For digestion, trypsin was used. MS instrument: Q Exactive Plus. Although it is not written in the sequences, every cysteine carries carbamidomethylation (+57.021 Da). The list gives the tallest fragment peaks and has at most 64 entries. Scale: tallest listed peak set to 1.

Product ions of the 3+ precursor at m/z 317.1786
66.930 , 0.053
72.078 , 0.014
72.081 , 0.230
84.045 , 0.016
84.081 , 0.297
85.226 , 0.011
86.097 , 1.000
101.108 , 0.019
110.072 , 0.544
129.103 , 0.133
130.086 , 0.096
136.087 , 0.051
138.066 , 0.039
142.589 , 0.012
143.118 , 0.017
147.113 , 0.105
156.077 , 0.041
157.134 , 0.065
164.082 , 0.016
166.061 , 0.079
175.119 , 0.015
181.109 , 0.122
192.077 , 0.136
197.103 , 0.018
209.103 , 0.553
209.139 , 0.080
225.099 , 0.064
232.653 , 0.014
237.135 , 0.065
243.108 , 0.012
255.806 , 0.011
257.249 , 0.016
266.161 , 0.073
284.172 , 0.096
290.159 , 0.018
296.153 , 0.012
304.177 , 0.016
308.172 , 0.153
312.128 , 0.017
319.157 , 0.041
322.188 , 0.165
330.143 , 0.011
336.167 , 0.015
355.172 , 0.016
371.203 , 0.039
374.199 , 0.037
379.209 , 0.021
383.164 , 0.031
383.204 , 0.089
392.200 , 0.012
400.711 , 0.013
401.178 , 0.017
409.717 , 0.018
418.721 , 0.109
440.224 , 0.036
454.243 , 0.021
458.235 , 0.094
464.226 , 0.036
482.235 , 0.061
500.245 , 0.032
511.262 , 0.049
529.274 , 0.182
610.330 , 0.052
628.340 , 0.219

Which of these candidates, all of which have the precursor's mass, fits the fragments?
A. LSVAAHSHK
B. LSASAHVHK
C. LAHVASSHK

Which one? C, LAHVASSHK. Series b and y, matched ions: 6 for A, 4 for B and 10 for C.

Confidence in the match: 99%
Fragment matches: y1 at 147.113 | y2 at 284.172 | y2^2 at 142.589 | y3 at 371.203 | y4 at 458.235 | y5 at 529.274 | y6 at 628.340 | y7^2 at 383.204 | y7^3 at 255.806 | y8^2 at 418.721 | b3 at 322.188 | y1-18 at 129.103 | y1-17 at 130.086 | y2-18 at 266.161 | y4-18 at 440.224 | y5-18 at 511.262 | y6-18 at 610.330 | y7-18^2 at 374.199 | y8-18^2 at 409.717 | b3-18 at 304.177 | a2 at 157.134 | AH-28 internal at 181.109 | SH-28 internal at 197.103 | AH internal at 209.103 | HV-28 internal at 209.139 | SH internal at 225.099 | HV internal at 237.135 | AHV internal at 308.172 | SSH internal at 312.128 | AHVA internal at 379.209 | ASSH internal at 383.164 | V immonium at 72.081 | K-17 immonium at 84.081 | L/I immonium at 86.097 | K immonium at 101.108 | H immonium at 110.072